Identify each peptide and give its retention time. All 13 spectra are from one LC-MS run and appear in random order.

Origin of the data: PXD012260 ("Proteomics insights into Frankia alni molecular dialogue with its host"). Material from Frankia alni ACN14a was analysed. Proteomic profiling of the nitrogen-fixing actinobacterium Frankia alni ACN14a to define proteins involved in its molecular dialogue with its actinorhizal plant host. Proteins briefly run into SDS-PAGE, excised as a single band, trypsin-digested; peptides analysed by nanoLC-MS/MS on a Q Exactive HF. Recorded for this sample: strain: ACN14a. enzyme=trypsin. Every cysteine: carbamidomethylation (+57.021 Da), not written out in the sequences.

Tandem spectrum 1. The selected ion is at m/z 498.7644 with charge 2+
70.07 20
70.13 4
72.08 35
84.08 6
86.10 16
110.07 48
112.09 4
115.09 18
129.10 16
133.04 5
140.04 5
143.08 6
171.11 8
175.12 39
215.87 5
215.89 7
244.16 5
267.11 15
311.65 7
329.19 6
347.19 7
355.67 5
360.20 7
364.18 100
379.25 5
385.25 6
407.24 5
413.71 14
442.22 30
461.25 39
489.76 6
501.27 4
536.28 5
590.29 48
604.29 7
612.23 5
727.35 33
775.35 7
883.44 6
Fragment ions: y1+ = 175.12, y3+ = 360.20, y4+ = 461.25, y5+ = 590.29, y6+ = 727.35, y6++ = 364.18, y7++ = 413.71, y8+ = 883.44, y8++ = 442.22, b2+ = 171.11, b4+ = 407.24, b5+ = 536.28, a4+ = 379.25, precursor-H2O++ = 489.76, internal-HE = 267.11, imm V = 72.08, imm L/I = 86.10, imm H = 110.07, imm R-NH3 = 112.09
Peptide call: IGVHETGQR, 99%
Eluted at 9.8 min

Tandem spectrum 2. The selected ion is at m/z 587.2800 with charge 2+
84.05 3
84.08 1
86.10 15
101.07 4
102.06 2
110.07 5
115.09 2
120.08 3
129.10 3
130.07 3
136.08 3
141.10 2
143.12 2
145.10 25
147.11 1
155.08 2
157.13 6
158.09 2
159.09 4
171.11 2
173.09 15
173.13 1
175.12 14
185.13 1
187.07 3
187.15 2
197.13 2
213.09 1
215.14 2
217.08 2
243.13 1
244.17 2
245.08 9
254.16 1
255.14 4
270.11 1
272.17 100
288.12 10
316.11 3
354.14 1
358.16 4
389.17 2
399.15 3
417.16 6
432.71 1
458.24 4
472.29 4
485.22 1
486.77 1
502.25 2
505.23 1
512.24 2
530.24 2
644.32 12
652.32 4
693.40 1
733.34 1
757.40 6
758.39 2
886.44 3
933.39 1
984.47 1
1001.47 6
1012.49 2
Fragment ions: y1+ = 175.12, y2+ = 272.17, y4+ = 458.24, y5+ = 644.32, y6+ = 757.40, y7+ = 886.44, y8+ = 1001.47, b2+ = 173.09, b3+ = 288.12, b4+ = 417.16, b5+ = 530.24, y1-NH3+ = 158.09, y2-H2O+ = 254.16, y2-NH3+ = 255.14, b2-H2O+ = 155.08, b3-H2O+ = 270.11, b4-H2O+ = 399.15, b5-H2O+ = 512.24, a2+ = 145.10, a4+ = 389.17, a5+ = 502.25, internal-AD = 187.07, internal-DP = 213.09, internal-EL-CO = 215.14, internal-DE-CO = 217.08, internal-EL = 243.13, internal-DE = 245.08, internal-ADE = 316.11, internal-DEL = 358.16, imm E-H2O = 84.05, imm L/I = 86.10, imm E = 102.06, imm W = 159.09
Peptide call: TADELWADPR, 99%
Eluted at 40.2 min

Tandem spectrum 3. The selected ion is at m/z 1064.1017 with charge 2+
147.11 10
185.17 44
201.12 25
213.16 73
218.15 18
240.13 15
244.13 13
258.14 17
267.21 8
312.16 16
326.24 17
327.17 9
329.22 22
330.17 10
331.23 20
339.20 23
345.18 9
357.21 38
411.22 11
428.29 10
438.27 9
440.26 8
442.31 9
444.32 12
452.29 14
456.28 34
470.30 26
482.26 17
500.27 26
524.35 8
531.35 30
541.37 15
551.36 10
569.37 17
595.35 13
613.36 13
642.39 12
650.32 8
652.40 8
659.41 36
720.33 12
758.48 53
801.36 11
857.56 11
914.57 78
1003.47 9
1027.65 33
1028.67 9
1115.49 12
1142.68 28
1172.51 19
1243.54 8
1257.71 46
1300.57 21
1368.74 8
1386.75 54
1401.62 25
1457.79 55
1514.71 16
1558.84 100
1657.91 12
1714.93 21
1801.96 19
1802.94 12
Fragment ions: y1+ = 147.11, y2+ = 218.15, y3+ = 331.23, y4+ = 444.32, y5+ = 531.35, y6+ = 659.41, y7+ = 758.48, y9+ = 914.57, y10+ = 1027.65, y11+ = 1142.68, y12+ = 1257.71, y13+ = 1386.75, y14+ = 1457.79, y15+ = 1558.84, y16+ = 1657.91, y17+ = 1714.93, y18+ = 1801.96, b2+ = 213.16, b3+ = 326.24, b5+ = 470.30, b6+ = 569.37, y2-NH3+ = 201.12, y6-NH3+ = 642.39, y13-H2O+ = 1368.74, b5-H2O+ = 452.29, b6-H2O+ = 551.36, b7-H2O+ = 652.40, a2+ = 185.17, a6+ = 541.37, internal-LSG-H2O = 240.13, internal-SGV = 244.13, internal-LSG = 258.14, internal-SGVT = 345.18, internal-VLSG = 357.21
Peptide call: LVLSGVTAEDDIGVVQSLLAK, 99%
Further peaks fit a co-eluting peptide: DLTVAIITGAGGTFCSGMDLK (2+), giving b3+ = 330.17, b5+ = 500.27, b6+ = 613.36, y6+ = 650.32, y10+ = 1115.49, y11+ = 1172.51, y12+ = 1243.54, y13+ = 1300.57, y14+ = 1401.62, y15+ = 1514.71
Eluted at 59.9 min

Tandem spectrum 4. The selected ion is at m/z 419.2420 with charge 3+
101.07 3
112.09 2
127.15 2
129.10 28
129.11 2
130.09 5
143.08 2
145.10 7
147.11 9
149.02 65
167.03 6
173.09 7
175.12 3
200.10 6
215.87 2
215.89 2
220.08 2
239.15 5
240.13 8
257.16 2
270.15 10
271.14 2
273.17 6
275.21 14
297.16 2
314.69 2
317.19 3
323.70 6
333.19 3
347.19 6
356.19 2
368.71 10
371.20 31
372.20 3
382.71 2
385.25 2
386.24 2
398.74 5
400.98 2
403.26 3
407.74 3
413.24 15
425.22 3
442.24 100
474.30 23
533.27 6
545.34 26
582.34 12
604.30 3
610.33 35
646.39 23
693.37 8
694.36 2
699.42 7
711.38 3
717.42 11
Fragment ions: y1+ = 147.11, y2+ = 275.21, y3+ = 403.26, y4+ = 474.30, y5+ = 545.34, y5++ = 273.17, y6+ = 646.39, y6++ = 323.70, y7+ = 717.42, y8++ = 407.74, b3+ = 371.20, b4+ = 442.24, b5++ = 270.15, b6+ = 610.33, b7+ = 711.38, b7++ = 356.19, y1-H2O+ = 129.10, y1-NH3+ = 130.09, y3-H2O+ = 385.25, y3-NH3+ = 386.24, y6-H2O++ = 314.69, y7-H2O+ = 699.42, y8-H2O++ = 398.74, b2-NH3+ = 239.15, b7-H2O+ = 693.37, b7-H2O++ = 347.19, b8-H2O++ = 382.71, a1+ = 129.11, a6+ = 582.34, precursor-H2O+++ = 413.24, internal-AA = 143.08, internal-AT-CO = 145.10, internal-AT = 173.09, internal-AQ = 200.10, internal-APA = 240.13, internal-QK = 257.16, internal-AAQ = 271.14, imm Q = 101.07, imm R-NH3 = 112.09
Peptide call: RVDAPATAAQKK, 99%
Eluted at 6.5 min

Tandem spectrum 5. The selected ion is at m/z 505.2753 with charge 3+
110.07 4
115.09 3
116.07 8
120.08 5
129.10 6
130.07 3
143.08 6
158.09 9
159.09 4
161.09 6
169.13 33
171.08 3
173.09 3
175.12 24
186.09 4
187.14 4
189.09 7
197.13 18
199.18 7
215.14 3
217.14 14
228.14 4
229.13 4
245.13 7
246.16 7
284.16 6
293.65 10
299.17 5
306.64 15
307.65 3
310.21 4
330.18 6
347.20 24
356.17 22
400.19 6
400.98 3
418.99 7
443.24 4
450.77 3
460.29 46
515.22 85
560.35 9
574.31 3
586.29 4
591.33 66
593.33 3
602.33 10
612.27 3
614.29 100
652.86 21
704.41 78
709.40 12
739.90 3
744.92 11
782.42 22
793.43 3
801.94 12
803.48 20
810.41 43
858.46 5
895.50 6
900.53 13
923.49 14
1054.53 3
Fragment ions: y1+ = 175.12, y2+ = 246.16, y3+ = 347.20, y4+ = 460.29, y5+ = 591.33, y6+ = 704.41, y7+ = 803.48, y8+ = 900.53, y8++ = 450.77, b4+ = 400.19, b5+ = 515.22, b6+ = 614.29, b6++ = 307.65, b7++ = 356.17, b8+ = 810.41, b9+ = 923.49, b10+ = 1054.53, y1-NH3+ = 158.09, y2-NH3+ = 229.13, y3-NH3+ = 330.18, a6+ = 586.29, a8+ = 782.42, a9+ = 895.50, internal-VP-CO = 169.13, internal-TA = 173.09, internal-LT-CO = 187.14, internal-VP = 197.13, internal-LT = 215.14, internal-LM-CO = 217.14, internal-LM = 245.13, internal-PVL = 310.21
Peptide call: ARGDDVPVLMLTAR, 99%
Eluted at 46.6 min

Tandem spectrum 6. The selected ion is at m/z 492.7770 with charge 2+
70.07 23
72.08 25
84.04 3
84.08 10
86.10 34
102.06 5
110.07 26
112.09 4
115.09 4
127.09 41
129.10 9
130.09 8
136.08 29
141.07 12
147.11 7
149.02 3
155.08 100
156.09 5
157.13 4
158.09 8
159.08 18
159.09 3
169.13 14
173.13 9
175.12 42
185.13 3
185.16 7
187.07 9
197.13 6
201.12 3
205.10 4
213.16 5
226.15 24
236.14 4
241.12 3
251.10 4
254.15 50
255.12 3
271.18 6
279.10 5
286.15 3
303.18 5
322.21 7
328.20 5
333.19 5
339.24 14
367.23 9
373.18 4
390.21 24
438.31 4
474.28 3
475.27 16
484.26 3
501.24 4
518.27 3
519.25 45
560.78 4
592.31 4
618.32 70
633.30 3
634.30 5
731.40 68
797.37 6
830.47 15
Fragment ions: y1+ = 175.12, y3+ = 303.18, y4+ = 390.21, y5+ = 519.25, y6+ = 618.32, y7+ = 731.40, y8+ = 830.47, b2+ = 155.08, b3+ = 254.15, b4+ = 367.23, y1-NH3+ = 158.09, y3-NH3+ = 286.15, y4-NH3+ = 373.18, y5-H2O+ = 501.24, b3-H2O+ = 236.14, a2+ = 127.09, a3+ = 226.15, a4+ = 339.24, precursor-NH3++ = 484.26, internal-PV-CO = 169.13, internal-VL-CO = 185.16, internal-PV = 197.13, internal-VL = 213.16, imm P = 70.07, imm V = 72.08, imm E-H2O = 84.04, imm L/I = 86.10, imm E = 102.06, imm R-NH3 = 112.09, b2+ 13C = 156.09
Peptide call: GPVLVESGAR, 99%
Eluted at 24.9 min

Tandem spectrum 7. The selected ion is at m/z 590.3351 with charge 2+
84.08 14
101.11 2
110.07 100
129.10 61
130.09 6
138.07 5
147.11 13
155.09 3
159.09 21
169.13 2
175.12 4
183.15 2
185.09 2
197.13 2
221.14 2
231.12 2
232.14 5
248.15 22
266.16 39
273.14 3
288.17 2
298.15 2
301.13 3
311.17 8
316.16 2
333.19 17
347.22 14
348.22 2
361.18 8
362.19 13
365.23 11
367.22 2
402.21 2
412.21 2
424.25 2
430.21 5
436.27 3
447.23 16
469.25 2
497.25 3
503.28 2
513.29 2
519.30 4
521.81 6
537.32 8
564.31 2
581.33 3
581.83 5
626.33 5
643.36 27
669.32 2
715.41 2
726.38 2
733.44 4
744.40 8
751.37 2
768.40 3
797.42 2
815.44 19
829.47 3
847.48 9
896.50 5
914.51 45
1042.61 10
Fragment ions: y1+ = 147.11, y2+ = 333.19, y3+ = 447.23, y5+ = 643.36, y6+ = 744.40, y7+ = 815.44, y8+ = 914.51, y9+ = 1042.61, y9++ = 521.81, b2+ = 266.16, b3+ = 365.23, b4+ = 436.27, b5+ = 537.32, b7+ = 733.44, b7++ = 367.22, b8+ = 847.48, b8++ = 424.25, y1-H2O+ = 129.10, y1-NH3+ = 130.09, y2-NH3+ = 316.16, y3-NH3+ = 430.21, y5-NH3+ = 626.33, y8-H2O+ = 896.50, y9-NH3++ = 513.29, b2-H2O+ = 248.15, b3-H2O+ = 347.22, b5-H2O+ = 519.30, b8-H2O+ = 829.47, precursor-H2O++ = 581.33, precursor-NH3++ = 581.83, internal-PV-CO = 169.13, internal-PV = 197.13, internal-NW-CO = 273.14, internal-NW = 301.13, internal-PVN = 311.17, internal-PVNW = 497.25, imm K-NH3 = 84.08, imm K = 101.11, imm H = 110.07, imm W = 159.09
Peptide call: HKVATPVNWK, 99%
Eluted at 18.0 min

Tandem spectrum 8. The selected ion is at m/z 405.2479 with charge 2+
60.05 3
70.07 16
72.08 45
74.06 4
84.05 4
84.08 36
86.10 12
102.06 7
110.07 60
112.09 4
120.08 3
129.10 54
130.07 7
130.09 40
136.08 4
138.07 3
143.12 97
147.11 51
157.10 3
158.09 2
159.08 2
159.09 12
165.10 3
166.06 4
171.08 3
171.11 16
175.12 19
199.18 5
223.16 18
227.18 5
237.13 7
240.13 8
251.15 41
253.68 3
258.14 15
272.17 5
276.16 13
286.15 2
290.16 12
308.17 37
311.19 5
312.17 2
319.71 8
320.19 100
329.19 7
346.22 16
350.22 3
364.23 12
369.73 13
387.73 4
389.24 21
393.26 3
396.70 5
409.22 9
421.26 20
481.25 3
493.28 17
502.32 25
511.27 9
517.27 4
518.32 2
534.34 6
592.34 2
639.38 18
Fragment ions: y1+ = 147.11, y2+ = 276.16, y3+ = 389.24, y4+ = 502.32, y5+ = 639.38, y5++ = 320.19, y6++ = 369.73, b2+ = 171.11, b3+ = 308.17, b4+ = 421.26, b5+ = 534.34, y1-H2O+ = 129.10, y1-NH3+ = 130.09, y2-H2O+ = 258.14, y5-H2O++ = 311.19, b3-H2O+ = 290.16, a2+ = 143.12, a4+ = 393.26, internal-LL-CO = 199.18, internal-HL-CO = 223.16, internal-LL = 227.18, internal-VH = 237.13, internal-HL = 251.15, internal-VHL = 350.22, internal-HLL = 364.23, internal-HLLE = 493.28, imm V = 72.08, imm E-H2O = 84.05, imm K-NH3 = 84.08, imm L/I = 86.10, imm E = 102.06, imm H = 110.07
Peptide call: AVHLLEK, 99%
Eluted at 19.7 min

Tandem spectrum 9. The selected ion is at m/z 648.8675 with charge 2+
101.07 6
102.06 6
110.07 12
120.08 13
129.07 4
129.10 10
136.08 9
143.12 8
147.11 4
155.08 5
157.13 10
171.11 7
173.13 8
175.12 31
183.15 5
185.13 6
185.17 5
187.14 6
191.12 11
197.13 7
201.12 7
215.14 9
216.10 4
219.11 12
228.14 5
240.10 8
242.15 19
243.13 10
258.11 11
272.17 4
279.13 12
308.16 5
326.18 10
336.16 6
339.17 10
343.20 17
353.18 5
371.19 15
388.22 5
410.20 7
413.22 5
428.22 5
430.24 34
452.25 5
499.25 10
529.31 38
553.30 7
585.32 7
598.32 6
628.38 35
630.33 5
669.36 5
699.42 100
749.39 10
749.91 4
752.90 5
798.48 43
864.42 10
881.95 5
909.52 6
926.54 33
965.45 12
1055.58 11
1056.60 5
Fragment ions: y1+ = 175.12, y3+ = 343.20, y4+ = 430.24, y5+ = 529.31, y6+ = 628.38, y7+ = 699.42, y8+ = 798.48, y9+ = 926.54, y10+ = 1055.58, b2+ = 129.07, b3+ = 242.15, b4+ = 371.19, b5+ = 499.25, b6+ = 598.32, b7+ = 669.36, y3-NH3+ = 326.18, y4-NH3+ = 413.22, y9-NH3+ = 909.52, b4-H2O+ = 353.18, a2+ = 101.07, internal-GL-CO = 143.12, internal-GL = 171.11, internal-LE-CO = 215.14, internal-QV = 228.14, internal-EQ-H2O = 240.10, internal-LE = 243.13, internal-EQ = 258.11, internal-GLEQ = 428.22, imm E = 102.06
Peptide call: AGLEQVAVVSPAR, 99%
Eluted at 38.8 min

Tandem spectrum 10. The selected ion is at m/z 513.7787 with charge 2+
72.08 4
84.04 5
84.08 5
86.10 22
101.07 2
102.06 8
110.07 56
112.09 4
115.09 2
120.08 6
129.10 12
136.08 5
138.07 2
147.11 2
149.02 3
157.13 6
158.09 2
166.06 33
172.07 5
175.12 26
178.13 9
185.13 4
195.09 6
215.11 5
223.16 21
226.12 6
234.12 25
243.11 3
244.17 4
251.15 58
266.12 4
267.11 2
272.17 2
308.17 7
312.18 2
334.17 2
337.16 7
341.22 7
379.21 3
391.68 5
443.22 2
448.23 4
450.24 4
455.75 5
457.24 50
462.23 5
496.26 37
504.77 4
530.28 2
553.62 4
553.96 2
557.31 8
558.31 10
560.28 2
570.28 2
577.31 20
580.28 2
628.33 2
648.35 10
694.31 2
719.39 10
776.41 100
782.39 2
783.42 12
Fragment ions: y1+ = 175.12, y5+ = 577.31, y6+ = 648.35, y7+ = 719.39, y8+ = 776.41, y9++ = 457.24, b2+ = 251.15, b3+ = 308.17, b4+ = 379.21, b5+ = 450.24, y1-NH3+ = 158.09, y5-NH3+ = 560.28, a2+ = 223.16, precursor-H2O++ = 504.77, internal-HG = 195.09, internal-HGA = 266.12, internal-HGAA = 337.16, imm L/I = 86.10, imm H = 110.07, imm R-NH3 = 112.09, imm Y = 136.08
Peptide call: LHGAAPAAYR, 99%
Eluted at 14.0 min

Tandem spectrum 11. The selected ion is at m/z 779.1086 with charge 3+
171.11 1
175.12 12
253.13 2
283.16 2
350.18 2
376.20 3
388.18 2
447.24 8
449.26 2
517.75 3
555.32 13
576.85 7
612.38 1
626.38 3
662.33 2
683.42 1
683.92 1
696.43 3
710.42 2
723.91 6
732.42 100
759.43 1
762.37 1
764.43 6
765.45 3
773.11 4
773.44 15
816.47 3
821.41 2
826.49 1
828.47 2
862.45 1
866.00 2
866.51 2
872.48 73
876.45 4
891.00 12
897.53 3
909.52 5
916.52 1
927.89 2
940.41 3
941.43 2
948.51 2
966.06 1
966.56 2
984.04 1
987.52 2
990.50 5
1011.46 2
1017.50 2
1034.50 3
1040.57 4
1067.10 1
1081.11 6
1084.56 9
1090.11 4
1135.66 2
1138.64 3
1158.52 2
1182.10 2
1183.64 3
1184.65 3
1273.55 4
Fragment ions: y1+ = 175.12, y8+ = 872.48, y9+ = 987.52, y10+ = 1084.56, y11+ = 1183.64, y17++ = 891.00, y18++ = 948.51, y19++ = 984.04, y20++ = 1040.57, y21++ = 1090.11, b5+ = 555.32, b8+ = 826.49, b9+ = 897.53, b9++ = 449.26, b11++ = 576.85, b12++ = 626.38, b14++ = 732.42, b16++ = 816.47, b17++ = 866.00, b18++ = 916.52, b19++ = 966.06, b21++ = 1081.11, y3-NH3+ = 388.18, b11-NH3+ = 1135.66, b14-NH3++ = 723.91, precursor-H2O+++ = 773.11, precursor-NH3+++ = 773.44, internal-VA = 171.11, b17++ 13C = 866.51, b19++ 13C = 966.56, y11+ 13C = 1184.65
Peptide call: RVLADTVAAVRVPDPAVTVTER, 99%
Eluted at 43.9 min

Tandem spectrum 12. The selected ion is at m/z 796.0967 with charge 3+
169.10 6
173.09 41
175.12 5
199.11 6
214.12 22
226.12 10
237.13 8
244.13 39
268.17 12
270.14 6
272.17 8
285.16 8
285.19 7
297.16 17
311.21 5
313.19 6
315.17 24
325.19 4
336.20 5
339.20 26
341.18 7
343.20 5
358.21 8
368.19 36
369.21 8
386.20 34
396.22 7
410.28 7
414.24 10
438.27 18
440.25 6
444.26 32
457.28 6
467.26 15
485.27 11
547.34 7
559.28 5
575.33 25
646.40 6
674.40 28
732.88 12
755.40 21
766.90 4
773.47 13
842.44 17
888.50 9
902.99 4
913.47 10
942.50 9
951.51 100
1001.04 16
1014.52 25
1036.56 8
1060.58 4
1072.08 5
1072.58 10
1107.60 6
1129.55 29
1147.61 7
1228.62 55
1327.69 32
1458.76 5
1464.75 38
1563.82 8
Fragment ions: y1+ = 175.12, y2+ = 272.17, y4+ = 444.26, y5+ = 559.28, y7+ = 755.40, y8+ = 842.44, y9+ = 913.47, y10+ = 1014.52, y11+ = 1129.55, y12+ = 1228.62, y13+ = 1327.69, y14+ = 1464.75, y14++ = 732.88, y15+ = 1563.82, y18++ = 902.99, y19++ = 951.51, y20++ = 1001.04, y21++ = 1036.56, y22++ = 1072.08, y23++ = 1107.60, b2+ = 173.09, b3+ = 244.13, b4+ = 315.17, b5+ = 386.20, b6+ = 485.27, y4-NH3++ = 214.12, y19-H2O++ = 942.50, b3-H2O+ = 226.12, b4-H2O+ = 297.16, b5-H2O+ = 368.19, b6-H2O+ = 467.26, a5+ = 358.21, a6+ = 457.28, internal-AP = 169.10, internal-VH = 237.13, internal-AVP = 268.17, internal-TAP = 270.14, internal-AAAA = 285.16, internal-AAAV = 313.19, internal-AVPG = 325.19, internal-VHV = 336.20, internal-AAVP = 339.20, internal-PGLAV = 438.27, internal-PGLAVH = 575.33, y22++ 13C = 1072.58
Peptide call: TAAAAVPGLAVHVVDTASPVDTAPR, 99%
Eluted at 49.5 min

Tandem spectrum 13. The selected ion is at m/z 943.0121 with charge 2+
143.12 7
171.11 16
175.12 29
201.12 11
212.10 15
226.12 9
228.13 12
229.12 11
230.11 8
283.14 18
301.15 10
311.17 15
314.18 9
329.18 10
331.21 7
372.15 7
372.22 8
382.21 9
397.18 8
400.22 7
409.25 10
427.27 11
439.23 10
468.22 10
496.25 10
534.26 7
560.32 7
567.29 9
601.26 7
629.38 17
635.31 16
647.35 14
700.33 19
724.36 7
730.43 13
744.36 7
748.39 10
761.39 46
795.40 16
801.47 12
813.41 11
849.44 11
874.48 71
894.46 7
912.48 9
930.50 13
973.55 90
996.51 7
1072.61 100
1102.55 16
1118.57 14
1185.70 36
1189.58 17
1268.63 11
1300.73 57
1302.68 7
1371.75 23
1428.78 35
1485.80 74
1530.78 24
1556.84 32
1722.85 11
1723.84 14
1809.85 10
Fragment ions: y1+ = 175.12, y3+ = 331.21, y5+ = 560.32, y6+ = 647.35, y7+ = 761.39, y8+ = 874.48, y9+ = 973.55, y10+ = 1072.61, y11+ = 1185.70, y12+ = 1300.73, y14+ = 1428.78, y15+ = 1485.80, y16+ = 1556.84, b2+ = 171.11, b3+ = 228.13, b4+ = 329.18, b5+ = 400.22, b9+ = 700.33, b10+ = 813.41, b11+ = 912.48, y3-NH3+ = 314.18, y7-NH3+ = 744.36, y18-NH3++ = 849.44, b4-H2O+ = 311.17, b5-H2O+ = 382.21, b6-H2O+ = 439.23, b7-H2O+ = 496.25, b8-H2O+ = 567.29, b10-H2O+ = 795.40, a2+ = 143.12, a5+ = 372.22, internal-DI-CO = 201.12, internal-TQ-H2O = 212.10, internal-DI = 229.12, internal-TQ = 230.11, internal-AGTA = 301.15
Peptide call: VAGTAGGADIVVINSTQGVR, 99%
Eluted at 43.2 min